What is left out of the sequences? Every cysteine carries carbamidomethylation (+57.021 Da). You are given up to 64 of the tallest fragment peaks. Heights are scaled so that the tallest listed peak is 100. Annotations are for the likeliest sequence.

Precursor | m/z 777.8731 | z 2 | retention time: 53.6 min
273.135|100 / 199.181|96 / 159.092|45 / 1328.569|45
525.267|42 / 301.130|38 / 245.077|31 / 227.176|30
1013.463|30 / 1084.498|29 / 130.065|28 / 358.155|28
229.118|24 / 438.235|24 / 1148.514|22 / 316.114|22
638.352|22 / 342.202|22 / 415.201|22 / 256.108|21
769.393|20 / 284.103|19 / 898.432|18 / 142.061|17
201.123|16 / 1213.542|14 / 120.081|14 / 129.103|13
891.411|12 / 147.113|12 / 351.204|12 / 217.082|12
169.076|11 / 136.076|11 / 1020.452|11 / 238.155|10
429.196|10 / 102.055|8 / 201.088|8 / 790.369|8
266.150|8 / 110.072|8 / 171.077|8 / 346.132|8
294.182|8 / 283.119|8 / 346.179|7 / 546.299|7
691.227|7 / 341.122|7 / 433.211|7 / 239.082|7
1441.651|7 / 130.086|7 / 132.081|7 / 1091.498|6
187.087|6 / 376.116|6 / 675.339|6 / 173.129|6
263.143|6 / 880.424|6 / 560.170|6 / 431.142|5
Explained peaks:
ion	m/z
y1	147.113
y2	294.182
y3	351.204
y4	438.235
y5	525.267
y6	638.352
y7	769.393
y8	898.432
y9	1013.463
y10	1084.498
y11	1213.542
y12	1328.569
y13	1441.651
b2	227.176
b3	342.202
y1-H2O	129.103
y1-NH3	130.086
y8-H2O	880.424
a2	199.181
internal DEA	316.114
internal DEM	376.116
internal LDEA	429.196
internal DEAD	431.142
imm(E)	102.055
imm(F)	120.081
Best candidate: ILDEADEMLSSGFK
Certainty: 0.99
Alternatives: none close
Molecular formula: C67H107N15O25S; Intensity explained: 46%; Bond coverage: 13 of 13; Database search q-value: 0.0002; Protein: ATP-dependent RNA helicase eIF4A (TIF1, P10081); Measured neutral mass: 1553.732 Da; Termini: one end was not made by the enzyme

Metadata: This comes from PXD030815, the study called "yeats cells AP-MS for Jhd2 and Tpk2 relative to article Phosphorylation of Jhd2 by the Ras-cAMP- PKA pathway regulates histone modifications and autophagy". The sample was taken from Saccharomyces cerevisiae. Recorded for this sample: material: affinity-purified protein complexes from cell lysate; medium: YPD rich medium; time: grown to OD600 1.0; extract: anti-FLAG or IgG bead affinity purification, on-bead trypsin digest. The enzyme used for digestion was trypsin. Instrument = Q Exactive HF; fragmentation = HCD.